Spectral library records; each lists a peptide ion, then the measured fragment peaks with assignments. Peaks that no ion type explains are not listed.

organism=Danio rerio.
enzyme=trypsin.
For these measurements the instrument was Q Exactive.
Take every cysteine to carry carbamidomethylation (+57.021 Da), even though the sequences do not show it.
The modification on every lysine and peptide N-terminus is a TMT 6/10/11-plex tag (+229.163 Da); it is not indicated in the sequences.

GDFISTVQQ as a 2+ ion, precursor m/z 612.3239
101.072 122 <imm(Q)>
120.081 113 <imm(F)>
147.077 352 <y1+>
230.170 611 <intact tag>
257.124 558 <y2-H2O+>
402.218 624 <b2+>
521.293 122 <a3+>
549.288 999 <b3+>
662.372 565 <b4+>
731.392 517 <b5-H2O+>
749.403 159 <b5+>
832.440 458 <b6-H2O+>
Estimated probability: 99%

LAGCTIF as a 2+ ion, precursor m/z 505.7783
120.081 993 <imm(F)>
230.170 999 <intact tag>
343.255 948 <b1+>
414.292 365 <b2+>
471.315 426 <b3+>
603.351 329 <a4+>
631.343 799 <b4+>
714.382 292 <b5-H2O+>
Estimated probability: 95%